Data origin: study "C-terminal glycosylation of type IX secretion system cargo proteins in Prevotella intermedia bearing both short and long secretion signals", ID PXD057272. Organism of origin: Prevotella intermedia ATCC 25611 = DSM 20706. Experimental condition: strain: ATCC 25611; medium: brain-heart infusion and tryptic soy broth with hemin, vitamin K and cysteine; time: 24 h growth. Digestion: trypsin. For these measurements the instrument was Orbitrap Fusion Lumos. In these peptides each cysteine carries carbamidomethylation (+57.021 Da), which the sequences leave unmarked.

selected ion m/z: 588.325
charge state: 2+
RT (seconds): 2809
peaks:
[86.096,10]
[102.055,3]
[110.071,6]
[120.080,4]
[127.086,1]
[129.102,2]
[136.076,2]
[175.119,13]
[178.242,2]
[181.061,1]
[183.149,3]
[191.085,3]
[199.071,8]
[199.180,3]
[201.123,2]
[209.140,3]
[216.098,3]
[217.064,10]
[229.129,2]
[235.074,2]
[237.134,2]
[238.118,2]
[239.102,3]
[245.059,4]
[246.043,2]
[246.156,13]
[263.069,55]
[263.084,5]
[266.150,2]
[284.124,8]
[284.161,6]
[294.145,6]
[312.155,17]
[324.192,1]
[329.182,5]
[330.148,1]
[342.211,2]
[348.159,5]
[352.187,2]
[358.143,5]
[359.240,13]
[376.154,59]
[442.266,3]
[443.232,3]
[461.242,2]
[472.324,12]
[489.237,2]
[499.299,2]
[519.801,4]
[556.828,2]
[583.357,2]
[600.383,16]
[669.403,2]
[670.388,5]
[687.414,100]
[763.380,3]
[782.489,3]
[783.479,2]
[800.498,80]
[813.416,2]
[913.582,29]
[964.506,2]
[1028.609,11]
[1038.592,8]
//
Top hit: M(ox)DLLSQIIAR (99%)
Chemical formula: C50H90N14O16S; Monoisotopic mass: 1174.6380 Da; Intensity explained: 82%; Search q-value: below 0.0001; Observed mass: 1174.635 Da; Order taken from the database: none
Ions assigned:
ion	m/z
y1	175.119
y2	246.156
y3	359.240
y4	472.324
y5	600.383
y6	687.414
y7	800.498
y8	913.582
y9	1028.609
b2	263.069
b3	376.154
b4	489.237
y2-NH3	229.129
y3-NH3	342.211
y5-NH3	583.357
y6-H2O	669.403
y6-NH3	670.388
y7-H2O	782.489
y7-NH3	783.479
b2-CH4SO	199.071
b2-H2O	245.059
b3-CH4SO	312.155
b3-H2O	358.143
a2	235.074
a3	348.159
a4	461.242
internal LS	201.123
internal SQ	216.098
internal LSQ	329.182
internal LLSQ	442.266
immonium L/I	86.096